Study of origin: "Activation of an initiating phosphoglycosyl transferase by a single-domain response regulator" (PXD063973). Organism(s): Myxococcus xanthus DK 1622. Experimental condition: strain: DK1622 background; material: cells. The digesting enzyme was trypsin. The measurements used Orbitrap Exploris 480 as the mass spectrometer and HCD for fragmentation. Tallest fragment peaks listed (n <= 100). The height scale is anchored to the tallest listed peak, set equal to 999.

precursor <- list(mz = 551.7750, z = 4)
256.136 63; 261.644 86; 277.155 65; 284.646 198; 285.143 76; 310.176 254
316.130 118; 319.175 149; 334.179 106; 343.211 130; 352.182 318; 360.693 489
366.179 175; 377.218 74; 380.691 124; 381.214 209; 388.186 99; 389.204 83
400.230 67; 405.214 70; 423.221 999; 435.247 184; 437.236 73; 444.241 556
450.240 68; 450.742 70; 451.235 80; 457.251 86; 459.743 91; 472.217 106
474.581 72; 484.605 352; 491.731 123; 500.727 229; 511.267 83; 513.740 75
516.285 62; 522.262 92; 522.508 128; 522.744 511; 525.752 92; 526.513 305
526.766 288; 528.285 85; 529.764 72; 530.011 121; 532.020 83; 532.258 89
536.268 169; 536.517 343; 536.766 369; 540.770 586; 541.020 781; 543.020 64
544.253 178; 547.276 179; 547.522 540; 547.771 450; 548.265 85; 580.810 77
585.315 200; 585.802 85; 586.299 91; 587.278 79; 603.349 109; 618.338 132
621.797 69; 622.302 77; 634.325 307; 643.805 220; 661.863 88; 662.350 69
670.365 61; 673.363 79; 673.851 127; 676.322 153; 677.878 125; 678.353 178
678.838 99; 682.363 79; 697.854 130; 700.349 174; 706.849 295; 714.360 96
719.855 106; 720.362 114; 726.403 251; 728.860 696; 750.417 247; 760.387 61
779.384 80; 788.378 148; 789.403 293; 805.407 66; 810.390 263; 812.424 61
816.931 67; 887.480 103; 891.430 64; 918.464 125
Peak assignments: no ion series assigned
Peptide: none found
Precursor neutral mass: 2203.071 Da